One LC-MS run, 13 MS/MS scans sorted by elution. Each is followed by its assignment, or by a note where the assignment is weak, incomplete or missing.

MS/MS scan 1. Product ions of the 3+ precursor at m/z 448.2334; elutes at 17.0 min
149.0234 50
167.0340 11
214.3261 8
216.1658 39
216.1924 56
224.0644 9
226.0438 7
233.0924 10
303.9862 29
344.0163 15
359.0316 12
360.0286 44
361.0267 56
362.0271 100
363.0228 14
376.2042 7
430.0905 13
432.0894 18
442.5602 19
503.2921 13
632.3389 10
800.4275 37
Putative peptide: YNHKPAETNLR
Probability: 0.90
Elemental formula: C58H91N19O18; Theoretical neutral mass: 1341.6789 Da; Error: -0.4 ppm; Organism: Danio rerio
Assignments:
149.0234 50 n/a
167.0340 11 n/a
214.3261 8 n/a
216.1658 39 n/a
216.1924 56 n/a
224.0644 9 n/a
226.0438 7 n/a
233.0924 10 n/a
303.9862 29 n/a
344.0163 15 n/a
359.0316 12 n/a
360.0286 44 n/a
361.0267 56 n/a
362.0271 100 n/a
363.0228 14 n/a
376.2042 7 n/a
430.0905 13 n/a
432.0894 18 n/a
442.5602 19 parent-17^3
503.2921 13 y(4)
632.3389 10 y(5)
800.4275 37 y(7)

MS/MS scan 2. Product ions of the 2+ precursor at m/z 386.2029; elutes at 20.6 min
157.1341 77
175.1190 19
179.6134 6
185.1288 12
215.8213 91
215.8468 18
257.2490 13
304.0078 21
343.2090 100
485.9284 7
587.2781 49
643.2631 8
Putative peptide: AIEDPAR
Probability: 0.65
Assignments:
157.1341 77 a(2)
175.1190 19 y(1)
179.6134 6 n/a
185.1288 12 b(2)
215.8213 91 n/a
215.8468 18 n/a
257.2490 13 n/a
304.0078 21 n/a
343.2090 100 y(3)
485.9284 7 n/a
587.2781 49 y(5)
643.2631 8 n/a

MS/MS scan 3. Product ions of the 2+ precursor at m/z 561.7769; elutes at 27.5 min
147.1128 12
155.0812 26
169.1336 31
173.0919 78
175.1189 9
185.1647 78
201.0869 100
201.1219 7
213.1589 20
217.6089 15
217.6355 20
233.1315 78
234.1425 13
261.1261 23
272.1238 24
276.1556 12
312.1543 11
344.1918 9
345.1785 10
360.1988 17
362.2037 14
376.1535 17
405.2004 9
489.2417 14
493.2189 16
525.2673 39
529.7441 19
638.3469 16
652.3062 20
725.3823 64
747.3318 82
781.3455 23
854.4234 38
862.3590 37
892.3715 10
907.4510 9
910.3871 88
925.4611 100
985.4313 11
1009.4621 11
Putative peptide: LVEEYEGQR
Probability: 0.99
Elemental formula: C48H75N13O18; Theoretical neutral mass: 1121.5353 Da; Error: +3.5 ppm; Organism: Danio rerio
Assignments:
147.1128 12 n/a
155.0812 26 n/a
169.1336 31 n/a
173.0919 78 n/a
175.1189 9 y(1)
185.1647 78 a(2)
201.0869 100 n/a
201.1219 7 n/a
213.1589 20 b(2)
217.6089 15 n/a
217.6355 20 n/a
233.1315 78 n/a
234.1425 13 n/a
261.1261 23 n/a
272.1238 24 n/a
276.1556 12 n/a
312.1543 11 n/a
344.1918 9 n/a
345.1785 10 n/a
360.1988 17 y(3)
362.2037 14 n/a
376.1535 17 n/a
405.2004 9 n/a
489.2417 14 y(4)
493.2189 16 n/a
525.2673 39 n/a
529.7441 19 n/a
638.3469 16 n/a
652.3062 20 y(5)
725.3823 64 n/a
747.3318 82 n/a
781.3455 23 y(6)
854.4234 38 n/a
862.3590 37 n/a
892.3715 10 y(7)-18
907.4510 9 n/a
910.3871 88 y(7)
925.4611 100 n/a
985.4313 11 n/a
1009.4621 11 y(8)
Apparently also in the isolation window: M(ox)IDPNMEEK, charge 2, m/z 561.75; its peaks: y(1) 147.1128, b(2) 261.1261, y(2) 276.1556, b(3) 376.1535, y(3) 405.2004, y(6) 747.3318, y(7) 862.3590

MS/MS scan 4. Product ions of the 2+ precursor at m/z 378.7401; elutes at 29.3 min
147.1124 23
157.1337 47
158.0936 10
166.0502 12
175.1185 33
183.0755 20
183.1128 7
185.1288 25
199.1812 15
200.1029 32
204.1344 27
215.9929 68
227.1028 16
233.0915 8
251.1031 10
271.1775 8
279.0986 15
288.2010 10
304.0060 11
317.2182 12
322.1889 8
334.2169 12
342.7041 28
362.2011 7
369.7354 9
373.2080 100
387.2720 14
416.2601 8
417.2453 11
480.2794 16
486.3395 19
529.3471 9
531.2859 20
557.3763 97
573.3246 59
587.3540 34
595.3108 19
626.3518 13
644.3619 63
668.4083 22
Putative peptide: AQAVVLR
Probability: 0.95
Elemental formula: C33H61N11O9; Theoretical neutral mass: 755.4654 Da; Error: +0.4 ppm; Organism: Danio rerio
Assignments:
147.1124 23 n/a
157.1337 47 n/a
158.0936 10 y(1)-17
166.0502 12 n/a
175.1185 33 y(1)
183.0755 20 b(2)-17
183.1128 7 n/a
185.1288 25 n/a
199.1812 15 n/a
200.1029 32 b(2)
204.1344 27 n/a
215.9929 68 n/a
227.1028 16 n/a
233.0915 8 n/a
251.1031 10 n/a
271.1775 8 y(2)-17
279.0986 15 n/a
288.2010 10 y(2)
304.0060 11 n/a
317.2182 12 n/a
322.1889 8 n/a
334.2169 12 n/a
342.7041 28 n/a
362.2011 7 n/a
369.7354 9 parent-18^2
373.2080 100 n/a
387.2720 14 y(3)
416.2601 8 n/a
417.2453 11 n/a
480.2794 16 n/a
486.3395 19 y(4)
529.3471 9 n/a
531.2859 20 n/a
557.3763 97 y(5)
573.3246 59 n/a
587.3540 34 n/a
595.3108 19 n/a
626.3518 13 n/a
644.3619 63 n/a
668.4083 22 y(6)-17

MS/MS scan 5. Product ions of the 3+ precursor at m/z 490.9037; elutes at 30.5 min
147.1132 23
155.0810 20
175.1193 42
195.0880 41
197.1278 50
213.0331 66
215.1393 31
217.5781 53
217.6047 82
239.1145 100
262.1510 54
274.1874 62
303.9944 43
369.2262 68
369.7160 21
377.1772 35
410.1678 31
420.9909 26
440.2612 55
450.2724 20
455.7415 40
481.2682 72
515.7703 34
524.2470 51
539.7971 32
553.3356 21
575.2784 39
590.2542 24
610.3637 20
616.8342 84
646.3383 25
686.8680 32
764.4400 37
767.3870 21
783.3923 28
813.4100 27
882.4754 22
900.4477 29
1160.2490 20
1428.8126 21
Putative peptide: QAAYHPEVGEDVR
Probability: 0.75
Assignments:
147.1132 23 n/a
155.0810 20 n/a
175.1193 42 y(1)
195.0880 41 n/a
197.1278 50 n/a
213.0331 66 n/a
215.1393 31 n/a
217.5781 53 n/a
217.6047 82 n/a
239.1145 100 n/a
262.1510 54 n/a
274.1874 62 y(2)
303.9944 43 n/a
369.2262 68 n/a
369.7160 21 n/a
377.1772 35 n/a
410.1678 31 n/a
420.9909 26 n/a
440.2612 55 n/a
450.2724 20 n/a
455.7415 40 n/a
481.2682 72 n/a
515.7703 34 n/a
524.2470 51 n/a
539.7971 32 n/a
553.3356 21 n/a
575.2784 39 y(5)
590.2542 24 b(11)-18^2
610.3637 20 n/a
616.8342 84 n/a
646.3383 25 n/a
686.8680 32 n/a
764.4400 37 n/a
767.3870 21 n/a
783.3923 28 n/a
813.4100 27 n/a
882.4754 22 n/a
900.4477 29 y(8)
1160.2490 20 n/a
1428.8126 21 n/a
Apparently also in the isolation window: QSGPGLAPPR, charge 2, m/z 490.27; its peaks: y(3) 369.2262, y(4) 440.2612, y(6) 610.3637, y(8) 764.4400

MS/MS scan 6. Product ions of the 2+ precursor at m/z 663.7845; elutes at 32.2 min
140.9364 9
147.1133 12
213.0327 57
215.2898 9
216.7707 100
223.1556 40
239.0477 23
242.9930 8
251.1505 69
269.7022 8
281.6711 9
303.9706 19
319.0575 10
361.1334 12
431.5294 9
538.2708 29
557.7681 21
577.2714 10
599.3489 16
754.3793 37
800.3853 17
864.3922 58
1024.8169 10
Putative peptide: unknown

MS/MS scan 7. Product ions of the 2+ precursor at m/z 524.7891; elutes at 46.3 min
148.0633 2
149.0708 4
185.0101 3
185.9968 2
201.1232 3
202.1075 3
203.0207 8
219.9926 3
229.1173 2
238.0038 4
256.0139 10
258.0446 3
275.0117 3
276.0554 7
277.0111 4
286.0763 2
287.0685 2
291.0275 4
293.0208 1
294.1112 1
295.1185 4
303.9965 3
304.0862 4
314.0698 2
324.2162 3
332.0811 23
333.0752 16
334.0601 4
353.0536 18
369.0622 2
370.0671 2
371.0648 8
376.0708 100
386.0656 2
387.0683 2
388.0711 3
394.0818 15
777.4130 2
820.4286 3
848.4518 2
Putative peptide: LSAELQM(ox)LK
Probability: 0.35
Assignments:
148.0633 2 n/a
149.0708 4 n/a
185.0101 3 n/a
185.9968 2 n/a
201.1232 3 b(2)
202.1075 3 n/a
203.0207 8 n/a
219.9926 3 n/a
229.1173 2 n/a
238.0038 4 n/a
256.0139 10 n/a
258.0446 3 n/a
275.0117 3 n/a
276.0554 7 n/a
277.0111 4 n/a
286.0763 2 n/a
287.0685 2 n/a
291.0275 4 n/a
293.0208 1 n/a
294.1112 1 n/a
295.1185 4 n/a
303.9965 3 n/a
304.0862 4 n/a
314.0698 2 n/a
324.2162 3 n/a
332.0811 23 n/a
333.0752 16 n/a
334.0601 4 n/a
353.0536 18 n/a
369.0622 2 n/a
370.0671 2 n/a
371.0648 8 n/a
376.0708 100 n/a
386.0656 2 n/a
387.0683 2 n/a
388.0711 3 n/a
394.0818 15 n/a
777.4130 2 y(6)
820.4286 3 n/a
848.4518 2 y(7)

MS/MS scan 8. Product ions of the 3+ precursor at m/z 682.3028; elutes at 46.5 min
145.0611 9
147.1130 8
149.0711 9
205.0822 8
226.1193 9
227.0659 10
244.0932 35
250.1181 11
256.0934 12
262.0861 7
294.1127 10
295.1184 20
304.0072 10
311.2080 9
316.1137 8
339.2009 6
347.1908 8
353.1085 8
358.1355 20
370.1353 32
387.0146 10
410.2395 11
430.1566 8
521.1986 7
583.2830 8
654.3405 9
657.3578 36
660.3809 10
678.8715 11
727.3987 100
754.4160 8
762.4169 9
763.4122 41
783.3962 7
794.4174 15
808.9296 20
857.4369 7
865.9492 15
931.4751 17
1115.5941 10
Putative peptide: C(cam)ESVSSSYYAQLSPHSDK
Probability: 0.60
Assignments:
145.0611 9 n/a
147.1130 8 y(1)
149.0711 9 n/a
205.0822 8 n/a
226.1193 9 n/a
227.0659 10 n/a
244.0932 35 n/a
250.1181 11 n/a
256.0934 12 n/a
262.0861 7 a(2)
294.1127 10 n/a
295.1184 20 n/a
304.0072 10 n/a
311.2080 9 n/a
316.1137 8 n/a
339.2009 6 n/a
347.1908 8 n/a
353.1085 8 n/a
358.1355 20 n/a
370.1353 32 n/a
387.0146 10 n/a
410.2395 11 n/a
430.1566 8 n/a
521.1986 7 n/a
583.2830 8 y(5)
654.3405 9 n/a
657.3578 36 n/a
660.3809 10 n/a
678.8715 11 n/a
727.3987 100 n/a
754.4160 8 n/a
762.4169 9 n/a
763.4122 41 n/a
783.3962 7 y(7)
794.4174 15 n/a
808.9296 20 n/a
857.4369 7 n/a
865.9492 15 n/a
931.4751 17 n/a
1115.5941 10 n/a

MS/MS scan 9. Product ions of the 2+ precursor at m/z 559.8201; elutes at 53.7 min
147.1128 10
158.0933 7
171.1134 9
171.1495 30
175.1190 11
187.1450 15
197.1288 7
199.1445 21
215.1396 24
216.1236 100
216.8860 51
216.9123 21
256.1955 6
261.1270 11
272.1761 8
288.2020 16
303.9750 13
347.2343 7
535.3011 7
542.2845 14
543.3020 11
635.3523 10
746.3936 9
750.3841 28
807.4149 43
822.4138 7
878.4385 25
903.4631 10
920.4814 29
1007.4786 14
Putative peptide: VVIGGGTGFVGR
Probability: 0.90
Elemental formula: C50H83N15O14; Theoretical neutral mass: 1117.6244 Da; Error: +1.1 ppm; Organism: Danio rerio
Assignments:
147.1128 10 n/a
158.0933 7 y(1)-17
171.1134 9 n/a
171.1495 30 a(2)
175.1190 11 y(1)
187.1450 15 n/a
197.1288 7 n/a
199.1445 21 b(2)
215.1396 24 n/a
216.1236 100 n/a
216.8860 51 n/a
216.9123 21 n/a
256.1955 6 n/a
261.1270 11 n/a
272.1761 8 n/a
288.2020 16 n/a
303.9750 13 n/a
347.2343 7 n/a
535.3011 7 y(5)
542.2845 14 n/a
543.3020 11 n/a
635.3523 10 n/a
746.3936 9 n/a
750.3841 28 y(8)
807.4149 43 y(9)
822.4138 7 n/a
878.4385 25 n/a
903.4631 10 y(10)-17
920.4814 29 y(10)
1007.4786 14 n/a

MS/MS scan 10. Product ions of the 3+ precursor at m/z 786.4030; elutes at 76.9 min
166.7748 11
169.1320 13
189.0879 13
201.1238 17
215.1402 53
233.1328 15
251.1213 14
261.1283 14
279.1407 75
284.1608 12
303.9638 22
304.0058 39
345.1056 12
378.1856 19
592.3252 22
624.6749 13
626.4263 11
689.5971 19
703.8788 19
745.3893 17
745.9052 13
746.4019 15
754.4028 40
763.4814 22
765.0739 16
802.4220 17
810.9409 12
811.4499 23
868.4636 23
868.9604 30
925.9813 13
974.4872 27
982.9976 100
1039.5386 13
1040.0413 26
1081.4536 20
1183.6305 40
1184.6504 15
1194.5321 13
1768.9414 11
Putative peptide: unassigned

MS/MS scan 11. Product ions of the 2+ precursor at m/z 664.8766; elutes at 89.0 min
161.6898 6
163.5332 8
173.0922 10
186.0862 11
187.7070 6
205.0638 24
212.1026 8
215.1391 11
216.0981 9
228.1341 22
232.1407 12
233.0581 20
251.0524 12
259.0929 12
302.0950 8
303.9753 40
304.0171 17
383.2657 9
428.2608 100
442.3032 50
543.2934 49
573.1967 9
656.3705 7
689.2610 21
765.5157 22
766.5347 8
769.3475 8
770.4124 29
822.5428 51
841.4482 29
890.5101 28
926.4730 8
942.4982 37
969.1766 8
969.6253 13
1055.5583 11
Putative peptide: EETFGPLIPVVK
Probability: 0.90
Elemental formula: C63H101N13O18; Theoretical neutral mass: 1327.7388 Da; Error: -0.1 ppm; Organism: Danio rerio
Assignments:
161.6898 6 n/a
163.5332 8 n/a
173.0922 10 n/a
186.0862 11 n/a
187.7070 6 n/a
205.0638 24 n/a
212.1026 8 n/a
215.1391 11 n/a
216.0981 9 n/a
228.1341 22 n/a
232.1407 12 n/a
233.0581 20 n/a
251.0524 12 n/a
259.0929 12 b(2)
302.0950 8 n/a
303.9753 40 n/a
304.0171 17 n/a
383.2657 9 y(7)^2
428.2608 100 n/a
442.3032 50 y(4)
543.2934 49 n/a
573.1967 9 n/a
656.3705 7 parent-17^2
689.2610 21 n/a
765.5157 22 y(7)
766.5347 8 n/a
769.3475 8 n/a
770.4124 29 n/a
822.5428 51 y(8)
841.4482 29 n/a
890.5101 28 n/a
926.4730 8 n/a
942.4982 37 n/a
969.1766 8 n/a
969.6253 13 y(9)
1055.5583 11 n/a

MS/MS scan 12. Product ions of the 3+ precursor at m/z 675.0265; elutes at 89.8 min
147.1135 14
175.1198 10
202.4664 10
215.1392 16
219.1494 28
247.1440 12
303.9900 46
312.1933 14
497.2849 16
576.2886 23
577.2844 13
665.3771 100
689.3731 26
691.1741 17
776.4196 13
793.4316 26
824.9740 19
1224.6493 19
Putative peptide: LTSSWDVLQSIQPAPQPR
Probability: 0.90
Elemental formula: C90H143N25O28; Theoretical neutral mass: 2022.0534 Da; Error: +2.1 ppm; Organism: Danio rerio
Assignments:
147.1135 14 n/a
175.1198 10 y(1)
202.4664 10 n/a
215.1392 16 b(2)
219.1494 28 n/a
247.1440 12 n/a
303.9900 46 n/a
312.1933 14 n/a
497.2849 16 y(4)
576.2886 23 n/a
577.2844 13 n/a
665.3771 100 y(6)
689.3731 26 n/a
691.1741 17 n/a
776.4196 13 y(7)-17
793.4316 26 y(7)
824.9740 19 n/a
1224.6493 19 n/a

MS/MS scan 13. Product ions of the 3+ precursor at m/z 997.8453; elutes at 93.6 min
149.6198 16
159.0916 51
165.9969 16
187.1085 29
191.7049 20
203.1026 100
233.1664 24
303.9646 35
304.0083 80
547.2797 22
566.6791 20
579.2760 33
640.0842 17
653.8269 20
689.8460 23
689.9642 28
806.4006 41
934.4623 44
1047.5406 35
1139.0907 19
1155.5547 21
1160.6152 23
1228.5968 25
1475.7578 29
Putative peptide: unassigned

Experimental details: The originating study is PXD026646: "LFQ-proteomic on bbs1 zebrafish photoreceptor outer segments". The sample comes from Danio rerio. Study of the role of Bbs1/BBSome in zebrafish photoreceptor outer segment protein composition. Outer segments were mechanically isolated and sucrose-gradient enriched from adult (5 month) zygotic bbs1 mutants and wild-type sibling controls (4 pooled samples each) and analysed by label-free quantitative proteomics. Sample details: material: photoreceptor outer segments (retina); genotype: bbs1 knockout; time: adult, 5 months; extract: sucrose gradient enriched outer segments. The protease here was trypsin. Spectra were acquired by HCD fragmentation; the instrument was Q Exactive HF.